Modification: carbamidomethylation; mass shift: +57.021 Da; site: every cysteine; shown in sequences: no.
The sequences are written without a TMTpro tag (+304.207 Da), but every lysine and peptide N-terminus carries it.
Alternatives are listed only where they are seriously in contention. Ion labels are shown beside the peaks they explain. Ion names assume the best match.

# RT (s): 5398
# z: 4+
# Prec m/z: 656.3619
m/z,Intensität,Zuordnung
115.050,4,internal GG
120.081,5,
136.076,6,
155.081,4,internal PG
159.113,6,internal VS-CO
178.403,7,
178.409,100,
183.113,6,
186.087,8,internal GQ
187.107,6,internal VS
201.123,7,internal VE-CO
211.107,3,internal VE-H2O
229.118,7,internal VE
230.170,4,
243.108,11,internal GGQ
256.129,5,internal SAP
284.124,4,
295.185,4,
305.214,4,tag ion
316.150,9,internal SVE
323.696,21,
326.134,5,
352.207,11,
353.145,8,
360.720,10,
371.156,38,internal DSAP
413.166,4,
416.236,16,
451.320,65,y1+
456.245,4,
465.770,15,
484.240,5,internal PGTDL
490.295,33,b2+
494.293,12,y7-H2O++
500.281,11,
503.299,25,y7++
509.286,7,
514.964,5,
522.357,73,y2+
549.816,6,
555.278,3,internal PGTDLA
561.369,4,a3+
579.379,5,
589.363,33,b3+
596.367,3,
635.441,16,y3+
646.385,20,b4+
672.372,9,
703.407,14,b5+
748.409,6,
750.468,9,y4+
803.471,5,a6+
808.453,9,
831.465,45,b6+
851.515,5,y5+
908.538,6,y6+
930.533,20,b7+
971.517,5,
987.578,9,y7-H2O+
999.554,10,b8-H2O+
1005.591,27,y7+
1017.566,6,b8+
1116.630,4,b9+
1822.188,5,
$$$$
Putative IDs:
#1 GQVGGQVSVEVDSAPGTDLAK (99%)
Formula: C100[13C]14H190N26[15N]4O39; Calculated monoisotopic mass: 2621.4158 Da; Explained intensity: 65%; Backbone bonds with an ion: 15 of 20; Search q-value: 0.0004; Source protein: Keratin, type I cytoskeletal 19 (KRT19, P08727); Order not fixed by the main ion series: G1-Q2, E10-A14

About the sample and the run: The origin of the sample is Homo sapiens. Conditions of this sample: strain: HCT116; material: cell lysate; extract: soluble fraction after 48-58 °C heat gradient; multiplexed treatments: water control, O-acetyl-ADP-ribose, ADP-ribose, nicotinamide, NAD, AMP (1 mM each). Enzyme: trypsin. Spectra were acquired by HCD fragmentation; the instrument was Orbitrap Fusion Lumos.